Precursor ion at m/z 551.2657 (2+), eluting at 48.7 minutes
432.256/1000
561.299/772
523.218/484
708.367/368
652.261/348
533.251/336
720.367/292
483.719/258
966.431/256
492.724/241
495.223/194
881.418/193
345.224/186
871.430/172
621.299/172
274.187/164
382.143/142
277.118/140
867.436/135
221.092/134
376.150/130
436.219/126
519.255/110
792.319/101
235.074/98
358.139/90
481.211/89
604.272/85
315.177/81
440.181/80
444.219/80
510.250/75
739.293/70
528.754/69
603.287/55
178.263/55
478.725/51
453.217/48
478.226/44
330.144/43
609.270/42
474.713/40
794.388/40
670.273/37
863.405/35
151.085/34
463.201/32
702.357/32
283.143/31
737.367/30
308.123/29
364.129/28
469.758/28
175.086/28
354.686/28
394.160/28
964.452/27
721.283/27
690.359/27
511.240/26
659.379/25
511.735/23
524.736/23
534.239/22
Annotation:
ion	m/z
y2 +RV	274.187
y3 +A	345.224
y4 +S	432.256
y5 +E	561.299
y6 +F	708.367
y6^2	354.686
y7 +Y	871.430
y7^2	436.219
b3 +ETY	394.160
b5 +FE	670.273
b8^2 +SAR	492.724
y6-H2O	690.359
y8-NH3^2	478.226
b3-H2O	376.150
b4-H2O	523.218
b5-H2O	652.261
b6-H2O	739.293
b8-H2O	966.431
b8-H2O^2	483.719
int. FE	277.118
int. SAR	315.177
int. YFE	440.181
int. ESAR	444.219
y8-NH3^2 isotope	478.725
Likeliest peptide: ETYFESARV
Estimated confidence: secure, 99%
Could also be: none
Chemical formula: C49H72N12O17
Calculated monoisotopic mass: 1100.5138 Da
Cleavages seen: 7 of 8
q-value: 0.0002
Taxon: Homo sapiens
Stretches of unproven order: E1-T2

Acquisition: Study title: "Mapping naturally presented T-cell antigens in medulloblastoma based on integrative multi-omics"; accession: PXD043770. Taxon: Homo sapiens. Tissue lysed in CHAPS buffer; HLA-I (W6/32) and HLA-II (Tü39/L243) immunoaffinity purification, TFA elution, ultrafiltration; some ZipTip C18 desalted, others direct injection; label-free DDA on Orbitrap Fusion Lumos. Protease treatment was omitted before the peptides were measured. Fragment spectra were generated by CID and measured on Orbitrap Fusion Lumos.